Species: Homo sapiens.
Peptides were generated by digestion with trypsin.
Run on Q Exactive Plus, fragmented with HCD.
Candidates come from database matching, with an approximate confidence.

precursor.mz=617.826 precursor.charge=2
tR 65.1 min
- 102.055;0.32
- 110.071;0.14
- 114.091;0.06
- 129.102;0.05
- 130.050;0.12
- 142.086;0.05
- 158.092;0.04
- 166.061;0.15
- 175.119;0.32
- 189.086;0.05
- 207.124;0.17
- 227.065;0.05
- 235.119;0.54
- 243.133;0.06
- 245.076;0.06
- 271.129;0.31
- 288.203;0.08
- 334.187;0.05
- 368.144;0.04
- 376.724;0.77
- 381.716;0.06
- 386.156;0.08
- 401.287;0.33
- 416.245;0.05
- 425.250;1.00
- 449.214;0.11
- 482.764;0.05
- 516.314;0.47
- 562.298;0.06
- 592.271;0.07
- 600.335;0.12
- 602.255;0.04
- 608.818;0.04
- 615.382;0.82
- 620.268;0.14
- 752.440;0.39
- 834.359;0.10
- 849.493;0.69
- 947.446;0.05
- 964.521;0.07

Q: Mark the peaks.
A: y1 at 175.119, y2 at 288.203, y3 at 401.287, y4 at 516.314, y5 at 615.382, y6 at 752.440, y6^2 at 376.724, y7 at 849.493, y7^2 at 425.250, y8 at 964.521, y8^2 at 482.764, b1 at 142.086, b2 at 271.129, b3 at 386.156, b5 at 620.268, b7 at 834.359, b8 at 947.446, y1-NH3 at 158.092, y7-H2O^2 at 416.245, b3-H2O at 368.144, b5-H2O at 602.255, a1 at 114.091, a2 at 243.133, a5 at 592.271, p-H2O^2 at 608.818, internal PH-CO at 207.124, internal ED-H2O at 227.065, internal PH at 235.119, internal ED at 245.076, internal PHV at 334.187, internal DPHV at 449.214, internal PHVDI at 562.298, immonium E at 102.055, immonium H at 110.071

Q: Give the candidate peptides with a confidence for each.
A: (+27.99)-LEDPHVDIIR
Chance of being right: 0.90